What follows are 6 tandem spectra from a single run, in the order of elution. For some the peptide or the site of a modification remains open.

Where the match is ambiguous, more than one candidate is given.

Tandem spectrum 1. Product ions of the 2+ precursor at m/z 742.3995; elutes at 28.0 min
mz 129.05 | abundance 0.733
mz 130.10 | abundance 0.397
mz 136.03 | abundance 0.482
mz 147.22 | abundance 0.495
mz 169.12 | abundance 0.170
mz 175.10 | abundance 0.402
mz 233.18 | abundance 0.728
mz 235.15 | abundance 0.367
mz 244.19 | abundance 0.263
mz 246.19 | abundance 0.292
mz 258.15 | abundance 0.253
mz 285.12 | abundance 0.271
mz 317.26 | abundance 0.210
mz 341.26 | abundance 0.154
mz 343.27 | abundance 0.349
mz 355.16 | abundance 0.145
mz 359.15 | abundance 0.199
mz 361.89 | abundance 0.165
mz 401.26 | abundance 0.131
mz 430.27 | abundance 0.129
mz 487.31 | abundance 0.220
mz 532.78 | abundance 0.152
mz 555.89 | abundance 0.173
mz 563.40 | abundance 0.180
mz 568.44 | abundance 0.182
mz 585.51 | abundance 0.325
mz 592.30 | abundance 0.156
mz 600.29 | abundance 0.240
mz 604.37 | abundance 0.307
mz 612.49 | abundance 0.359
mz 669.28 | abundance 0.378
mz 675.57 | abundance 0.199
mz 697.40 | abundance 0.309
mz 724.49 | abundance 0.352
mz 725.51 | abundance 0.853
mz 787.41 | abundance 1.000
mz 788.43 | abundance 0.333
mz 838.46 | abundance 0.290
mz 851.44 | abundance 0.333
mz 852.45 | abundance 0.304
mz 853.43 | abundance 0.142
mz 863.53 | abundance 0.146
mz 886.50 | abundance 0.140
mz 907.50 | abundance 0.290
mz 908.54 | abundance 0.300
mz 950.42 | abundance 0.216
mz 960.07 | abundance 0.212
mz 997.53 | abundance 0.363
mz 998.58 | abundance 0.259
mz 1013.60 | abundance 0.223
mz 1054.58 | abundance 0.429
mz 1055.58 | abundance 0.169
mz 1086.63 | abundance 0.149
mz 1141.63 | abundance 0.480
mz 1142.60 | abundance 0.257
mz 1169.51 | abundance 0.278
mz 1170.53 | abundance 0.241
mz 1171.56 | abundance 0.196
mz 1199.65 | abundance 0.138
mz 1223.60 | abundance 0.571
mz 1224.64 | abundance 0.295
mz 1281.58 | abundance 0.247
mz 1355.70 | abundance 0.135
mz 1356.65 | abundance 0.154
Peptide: KDVSGPLPPAYSPR
Assignment confidence: 0.99
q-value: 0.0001
Order not shown by the fragments: P6-L7, P8-Y11, S12-P13
Labelled peaks:
136.03,imm. Y
175.10,y1
244.19,b2
343.27,b3
359.15,y3
430.27,b4
487.31,b5
563.40,b11++
697.40,b7
787.41,y7
788.43,y7 isotope
863.53,a9
997.53,y9
998.58,y9 isotope
1054.58,y10
1055.58,y10 isotope
1141.63,y11
1142.60,y11 isotope
1355.70,y13

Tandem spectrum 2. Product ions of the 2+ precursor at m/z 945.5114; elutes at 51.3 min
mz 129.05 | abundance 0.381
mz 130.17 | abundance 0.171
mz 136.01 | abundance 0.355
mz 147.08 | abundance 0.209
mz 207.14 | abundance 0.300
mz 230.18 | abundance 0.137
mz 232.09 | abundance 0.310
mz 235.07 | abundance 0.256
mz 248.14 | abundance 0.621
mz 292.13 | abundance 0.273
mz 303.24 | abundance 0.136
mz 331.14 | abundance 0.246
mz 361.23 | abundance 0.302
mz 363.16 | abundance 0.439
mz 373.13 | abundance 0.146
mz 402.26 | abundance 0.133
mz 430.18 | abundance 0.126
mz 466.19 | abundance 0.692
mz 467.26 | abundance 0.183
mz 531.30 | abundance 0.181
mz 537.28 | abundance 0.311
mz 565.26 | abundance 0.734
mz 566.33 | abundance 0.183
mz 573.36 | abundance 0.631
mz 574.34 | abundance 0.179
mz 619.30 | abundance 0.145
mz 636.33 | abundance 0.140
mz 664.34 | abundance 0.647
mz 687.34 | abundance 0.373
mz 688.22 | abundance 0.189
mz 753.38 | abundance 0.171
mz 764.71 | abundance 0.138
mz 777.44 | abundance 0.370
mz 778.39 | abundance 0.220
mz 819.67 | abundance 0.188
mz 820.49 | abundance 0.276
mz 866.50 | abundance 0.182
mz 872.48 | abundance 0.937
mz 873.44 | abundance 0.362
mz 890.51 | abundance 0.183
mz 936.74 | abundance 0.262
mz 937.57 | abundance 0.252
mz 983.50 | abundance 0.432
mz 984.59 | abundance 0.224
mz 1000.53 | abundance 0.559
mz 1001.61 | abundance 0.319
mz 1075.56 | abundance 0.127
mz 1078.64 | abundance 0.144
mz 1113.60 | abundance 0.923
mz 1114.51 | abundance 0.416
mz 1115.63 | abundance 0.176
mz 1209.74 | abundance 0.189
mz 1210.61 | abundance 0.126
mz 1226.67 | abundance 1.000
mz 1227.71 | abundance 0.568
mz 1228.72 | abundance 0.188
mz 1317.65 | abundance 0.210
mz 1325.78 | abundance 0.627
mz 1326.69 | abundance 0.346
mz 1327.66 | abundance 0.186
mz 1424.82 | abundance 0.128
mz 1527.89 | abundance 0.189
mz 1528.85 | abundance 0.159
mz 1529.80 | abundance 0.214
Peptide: AYQCVVLLQGKNPDITK
Assignment confidence: 0.90
Labelled peaks:
129.05,y1-H2O
136.01,imm. Y
147.08,y1
207.14,a2
230.18,y2-H2O
235.07,b2
248.14,y2
361.23,y3
363.16,b3
466.19,b4
467.26,b4 isotope
537.28,a5
565.26,b5
566.33,b5 isotope
573.36,y5
574.34,y5 isotope
636.33,a6
664.34,b6
687.34,y6
688.22,y6 isotope
764.71,y14++
777.44,b7
778.39,b7 isotope
819.67,y15-H2O++
872.48,y8
873.44,y8 isotope
890.51,b8
936.74,precursor-H2O++
1000.53,y9
1001.61,y9 isotope
1075.56,b10
1113.60,y10
1114.51,y10 isotope
1209.74,y11-NH3
1210.61,y11-NH3 isotope
1226.67,y11
1227.71,y11 isotope
1317.65,b12
1325.78,y12
1326.69,y12 isotope
1424.82,y13
1527.89,y14
1528.85,y14 isotope
1529.80,b14

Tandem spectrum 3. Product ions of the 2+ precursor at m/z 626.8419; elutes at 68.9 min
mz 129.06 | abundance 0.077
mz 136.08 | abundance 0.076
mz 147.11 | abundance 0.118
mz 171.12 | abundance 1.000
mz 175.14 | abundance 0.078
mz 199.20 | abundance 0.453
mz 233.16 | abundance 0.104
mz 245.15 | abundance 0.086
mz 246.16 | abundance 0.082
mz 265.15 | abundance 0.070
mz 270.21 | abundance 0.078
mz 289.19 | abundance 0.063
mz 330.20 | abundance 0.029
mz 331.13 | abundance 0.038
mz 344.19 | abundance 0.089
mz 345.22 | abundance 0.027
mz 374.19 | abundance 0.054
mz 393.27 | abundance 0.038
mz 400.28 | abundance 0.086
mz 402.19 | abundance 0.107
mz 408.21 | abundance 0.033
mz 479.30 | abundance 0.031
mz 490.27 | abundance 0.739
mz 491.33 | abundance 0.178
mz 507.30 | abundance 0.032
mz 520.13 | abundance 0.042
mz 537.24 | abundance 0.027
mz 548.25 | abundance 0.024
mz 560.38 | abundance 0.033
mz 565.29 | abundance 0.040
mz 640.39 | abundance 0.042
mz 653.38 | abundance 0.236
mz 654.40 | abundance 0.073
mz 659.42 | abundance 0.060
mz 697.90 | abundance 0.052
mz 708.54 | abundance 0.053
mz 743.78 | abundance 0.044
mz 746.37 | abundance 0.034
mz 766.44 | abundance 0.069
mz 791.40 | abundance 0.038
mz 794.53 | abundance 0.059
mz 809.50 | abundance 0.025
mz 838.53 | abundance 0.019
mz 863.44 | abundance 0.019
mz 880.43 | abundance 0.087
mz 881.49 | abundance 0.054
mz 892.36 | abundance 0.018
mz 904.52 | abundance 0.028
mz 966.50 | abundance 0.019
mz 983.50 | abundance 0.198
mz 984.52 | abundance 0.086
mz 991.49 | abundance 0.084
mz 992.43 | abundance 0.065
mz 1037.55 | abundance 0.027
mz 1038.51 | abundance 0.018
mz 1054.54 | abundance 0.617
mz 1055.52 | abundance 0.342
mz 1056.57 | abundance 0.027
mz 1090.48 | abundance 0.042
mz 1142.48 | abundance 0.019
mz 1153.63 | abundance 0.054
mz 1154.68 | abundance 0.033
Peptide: VVACNLYPFVK
Assignment confidence: 0.90
Labelled peaks:
129.06,y1-H2O
136.08,imm. Y
147.11,y1
171.12,a2
199.20,b2
246.16,y2
270.21,b3
393.27,y3
490.27,y4
491.33,y4 isotope
653.38,y5
654.40,y5 isotope
746.37,b7-NH3
766.44,y6
863.44,y7-NH3
880.43,y7
881.49,y7 isotope
966.50,y8-NH3
983.50,y8
984.52,y8 isotope
1037.55,y9-NH3
1038.51,y9-NH3 isotope
1054.54,y9
1055.52,y9 isotope
1153.63,y10
1154.68,y10 isotope

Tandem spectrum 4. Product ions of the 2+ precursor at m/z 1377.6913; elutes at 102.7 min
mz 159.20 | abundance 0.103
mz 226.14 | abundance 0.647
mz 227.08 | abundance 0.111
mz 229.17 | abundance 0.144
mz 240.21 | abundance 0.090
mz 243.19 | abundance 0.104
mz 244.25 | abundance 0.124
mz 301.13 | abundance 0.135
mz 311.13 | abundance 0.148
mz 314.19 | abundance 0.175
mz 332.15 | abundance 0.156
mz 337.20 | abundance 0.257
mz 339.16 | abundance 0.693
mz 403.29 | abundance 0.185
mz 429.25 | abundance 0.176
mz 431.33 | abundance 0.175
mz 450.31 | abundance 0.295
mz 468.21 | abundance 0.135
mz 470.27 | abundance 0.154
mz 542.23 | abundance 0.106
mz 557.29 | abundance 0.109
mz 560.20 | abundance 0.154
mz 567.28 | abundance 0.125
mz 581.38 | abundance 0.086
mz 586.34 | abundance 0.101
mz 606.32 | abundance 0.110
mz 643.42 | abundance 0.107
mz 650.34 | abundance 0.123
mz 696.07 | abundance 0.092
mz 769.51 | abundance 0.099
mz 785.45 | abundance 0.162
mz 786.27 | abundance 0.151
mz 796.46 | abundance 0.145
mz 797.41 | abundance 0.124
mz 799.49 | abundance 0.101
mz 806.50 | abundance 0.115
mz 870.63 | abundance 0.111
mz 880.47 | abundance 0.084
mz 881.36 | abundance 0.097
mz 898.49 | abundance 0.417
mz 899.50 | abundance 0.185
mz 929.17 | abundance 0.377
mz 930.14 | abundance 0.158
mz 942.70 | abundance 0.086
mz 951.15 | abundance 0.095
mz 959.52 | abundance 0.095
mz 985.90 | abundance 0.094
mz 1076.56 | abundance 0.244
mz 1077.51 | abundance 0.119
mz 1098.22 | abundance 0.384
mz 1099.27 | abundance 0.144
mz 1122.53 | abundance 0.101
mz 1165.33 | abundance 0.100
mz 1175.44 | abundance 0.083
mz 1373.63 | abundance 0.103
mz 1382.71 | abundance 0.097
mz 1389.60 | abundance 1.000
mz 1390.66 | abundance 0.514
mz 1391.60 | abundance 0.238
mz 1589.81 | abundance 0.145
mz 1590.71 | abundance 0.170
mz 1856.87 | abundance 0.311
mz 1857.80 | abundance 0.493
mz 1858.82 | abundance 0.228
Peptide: MSLVEPQIPGISIPTDTSNMDLNGPK
Assignment confidence: 0.90
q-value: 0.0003
Order not shown by the fragments: M1-L3, P6-Q7, P9-I11, S12-I13, P14-D16, T17-M20, D21-N23, P25-K26
Labelled peaks:
226.14,y2-H2O
244.25,y2
301.13,y3
314.19,b3-H2O
332.15,b3
403.29,a4
431.33,b4
542.23,b5-H2O
560.20,b5
643.42,y6
785.45,b7
880.47,b8-H2O
881.36,b8-NH3
898.49,b8
899.50,b8 isotope
929.17,y18++
1076.56,y10
1077.51,y10 isotope
1098.22,y21++
1389.60,y13
1390.66,y13 isotope
1589.81,y15
1590.71,y15 isotope
1856.87,y18

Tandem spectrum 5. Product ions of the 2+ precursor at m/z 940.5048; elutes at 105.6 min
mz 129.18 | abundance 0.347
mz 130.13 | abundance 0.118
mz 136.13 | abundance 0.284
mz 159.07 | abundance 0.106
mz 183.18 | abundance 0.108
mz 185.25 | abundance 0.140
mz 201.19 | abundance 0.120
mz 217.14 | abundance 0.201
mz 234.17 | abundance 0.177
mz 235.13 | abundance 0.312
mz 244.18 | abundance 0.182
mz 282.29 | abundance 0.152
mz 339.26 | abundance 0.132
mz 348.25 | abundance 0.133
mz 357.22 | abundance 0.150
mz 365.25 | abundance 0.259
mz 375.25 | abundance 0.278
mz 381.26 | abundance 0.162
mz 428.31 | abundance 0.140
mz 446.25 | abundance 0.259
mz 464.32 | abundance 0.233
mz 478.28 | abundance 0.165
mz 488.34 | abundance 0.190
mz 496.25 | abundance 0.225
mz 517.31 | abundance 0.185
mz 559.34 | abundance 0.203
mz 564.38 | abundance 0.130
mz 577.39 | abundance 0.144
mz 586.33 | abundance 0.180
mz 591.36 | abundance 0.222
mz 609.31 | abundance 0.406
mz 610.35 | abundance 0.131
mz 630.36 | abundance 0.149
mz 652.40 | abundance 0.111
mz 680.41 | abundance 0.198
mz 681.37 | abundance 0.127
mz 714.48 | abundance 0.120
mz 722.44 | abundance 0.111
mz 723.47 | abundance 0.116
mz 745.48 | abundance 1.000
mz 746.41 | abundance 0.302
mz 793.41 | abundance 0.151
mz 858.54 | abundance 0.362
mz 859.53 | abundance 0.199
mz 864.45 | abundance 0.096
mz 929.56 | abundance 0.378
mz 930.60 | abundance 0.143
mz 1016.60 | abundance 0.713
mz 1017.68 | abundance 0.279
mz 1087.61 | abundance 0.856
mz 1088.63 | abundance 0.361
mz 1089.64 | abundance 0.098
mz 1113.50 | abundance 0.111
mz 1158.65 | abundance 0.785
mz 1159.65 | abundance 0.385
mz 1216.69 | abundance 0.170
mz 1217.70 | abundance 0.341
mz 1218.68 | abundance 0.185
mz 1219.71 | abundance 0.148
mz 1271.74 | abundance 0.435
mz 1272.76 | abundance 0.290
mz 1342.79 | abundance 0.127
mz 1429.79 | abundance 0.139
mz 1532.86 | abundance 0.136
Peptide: YAICSALAASALPALVMSK
Assignment confidence: 0.90
Labelled peaks:
129.18,y1-H2O
217.14,b2-H2O or y2-NH3
234.17,y2
235.13,b2
348.25,b3
365.25,y3
446.25,y4-H2O
464.32,y4
559.34,y5-H2O
577.39,y5
591.36,b6-H2O
609.31,b6
610.35,b6 isotope
630.36,y6-H2O
722.44,b7
745.48,y7
746.41,y7 isotope
793.41,b8
858.54,y8
859.53,y8 isotope
864.45,b9
929.56,y9
930.60,y9 isotope
1016.60,y10
1017.68,y10 isotope
1087.61,y11
1088.63,y11 isotope
1158.65,y12
1159.65,y12 isotope
1271.74,y13
1272.76,y13 isotope
1342.79,y14
1429.79,y15
1532.86,y16

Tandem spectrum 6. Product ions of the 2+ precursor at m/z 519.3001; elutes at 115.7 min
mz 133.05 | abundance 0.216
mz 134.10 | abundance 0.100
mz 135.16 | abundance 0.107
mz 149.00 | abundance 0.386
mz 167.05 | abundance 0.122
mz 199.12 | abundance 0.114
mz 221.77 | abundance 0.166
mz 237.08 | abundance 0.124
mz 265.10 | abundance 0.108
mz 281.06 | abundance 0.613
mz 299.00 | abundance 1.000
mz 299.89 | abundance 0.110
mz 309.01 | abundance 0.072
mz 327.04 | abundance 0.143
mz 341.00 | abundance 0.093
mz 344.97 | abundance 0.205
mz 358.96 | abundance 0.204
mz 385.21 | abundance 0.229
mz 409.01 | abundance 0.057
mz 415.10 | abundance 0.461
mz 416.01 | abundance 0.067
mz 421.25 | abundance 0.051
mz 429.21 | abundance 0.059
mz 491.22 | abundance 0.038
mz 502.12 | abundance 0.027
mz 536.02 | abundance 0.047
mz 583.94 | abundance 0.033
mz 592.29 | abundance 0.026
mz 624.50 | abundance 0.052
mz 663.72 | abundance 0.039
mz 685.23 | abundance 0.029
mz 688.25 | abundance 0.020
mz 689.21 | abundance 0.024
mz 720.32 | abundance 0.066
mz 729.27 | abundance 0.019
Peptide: LQGKVPMHK
Assignment confidence: 0.40
Alternative assignments: another sequence or form (0.60)
Labelled peaks:
281.06,b3-H2O
299.00,b3
415.10,y3
416.01,y3 isotope

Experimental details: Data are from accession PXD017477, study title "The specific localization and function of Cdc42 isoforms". The sample was obtained from Homo sapiens. Experimental condition: strain: HEK; material: cell lysate; extract: GFP-Trap immunoprecipitation, on-bead trypsin/LysC digest; time: 2 days after transfection. The sample was digested using trypsin. Spectra were recorded on Orbitrap Fusion using HCD fragmentation. Expect fragment mass errors of up to 0.5 m/z.